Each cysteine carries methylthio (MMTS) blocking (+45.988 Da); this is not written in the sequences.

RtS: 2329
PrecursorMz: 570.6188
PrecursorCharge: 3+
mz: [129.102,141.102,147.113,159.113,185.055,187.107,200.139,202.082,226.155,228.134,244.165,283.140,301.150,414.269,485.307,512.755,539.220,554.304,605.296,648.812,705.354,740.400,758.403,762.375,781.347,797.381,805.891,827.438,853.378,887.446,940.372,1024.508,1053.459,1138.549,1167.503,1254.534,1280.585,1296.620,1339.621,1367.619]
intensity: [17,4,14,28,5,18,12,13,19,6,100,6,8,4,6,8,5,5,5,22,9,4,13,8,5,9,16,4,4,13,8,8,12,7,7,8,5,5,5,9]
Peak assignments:
129.102,y1-H2O+
147.113,y1+
159.113,a2+
187.107,b2+
200.139,internal NL-CO
202.082,internal SN
226.155,y2-H2O+
228.134,internal NL
244.165,y2+
283.140,b3-H2O+
301.150,b3+
414.269,y4+
485.307,y5+
512.755,y10++
605.296,y12++
648.812,y13++
705.354,y14++
740.400,y8-H2O+
758.403,y8+
762.375,y15++
797.381,y16-NH3++
805.891,y16++
887.446,y9+
1024.508,y10+
1138.549,y11+
1296.620,y13+
Call: VSNLSANHESGEAGLPK, probability 99%
Elemental formula: C71H116N22O27 | Bond coverage: 13 of 16 | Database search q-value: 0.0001 | Source protein: EDR1/CTR1/ARMC3-like peptidase-like domain-containing protein (AXG93_1865s1260, A0A176WG91) | Position in protein: 279-295 | Precursor neutral mass: 1708.835 Da | Order not fixed by the main ion series: S10-E12, G14-L15

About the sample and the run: Sample: Marchantia polymorpha. The digest was prepared with trypsin. The instrument in this experiment was Orbitrap Exploris 480; ions were fragmented by HCD.